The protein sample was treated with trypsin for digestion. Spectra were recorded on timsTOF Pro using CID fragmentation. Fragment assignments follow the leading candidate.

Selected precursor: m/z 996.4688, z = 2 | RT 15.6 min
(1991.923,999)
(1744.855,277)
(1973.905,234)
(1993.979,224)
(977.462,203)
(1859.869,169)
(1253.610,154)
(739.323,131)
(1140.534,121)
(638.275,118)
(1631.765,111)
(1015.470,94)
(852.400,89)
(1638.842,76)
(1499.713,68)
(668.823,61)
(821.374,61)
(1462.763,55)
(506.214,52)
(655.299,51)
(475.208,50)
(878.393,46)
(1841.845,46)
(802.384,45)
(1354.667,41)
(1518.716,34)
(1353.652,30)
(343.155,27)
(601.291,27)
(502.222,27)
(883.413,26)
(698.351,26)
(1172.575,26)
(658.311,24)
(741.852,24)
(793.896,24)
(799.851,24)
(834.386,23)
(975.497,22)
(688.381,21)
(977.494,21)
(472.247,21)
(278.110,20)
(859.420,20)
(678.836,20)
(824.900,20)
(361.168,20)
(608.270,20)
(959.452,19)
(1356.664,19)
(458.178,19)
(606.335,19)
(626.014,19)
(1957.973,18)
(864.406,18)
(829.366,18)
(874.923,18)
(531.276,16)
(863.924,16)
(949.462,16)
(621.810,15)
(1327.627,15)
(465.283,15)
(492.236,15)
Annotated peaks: y4 (361.17), y5 (475.21), y6 (638.28), y7 (739.32), y8 (852.40), y9 (1015.47), b4 (472.25), b5 (601.29), b6 (658.31), b7 (821.37), b8 (878.39), b9 (977.46), b10 (1140.53), b11 (1253.61), b12 (1354.67), b14 (1631.77), b15 (1744.86), b16 (1859.87), y4-H2O (343.16), y8-H2O (834.39), b9-H2O (959.45), b12-H2O^2+ (668.82), b13-H2O (1499.71), b15-H2O^2+ (863.92), b15-NH3^2+ (864.41), b16-H2O (1841.85), a9 (949.46), precursor (1991.92), int. YN (278.11)
Likeliest peptide: RTVDEGYGVYLTYNLDGG
Confidence: near certain
Formula: C88H130N22O31; Precursor error: -2.1 ppm; Backbone bonds with an ion: 13 of 17; Peptide ends: one end was not made by the enzyme; Residues the ladder does not order: R1-D4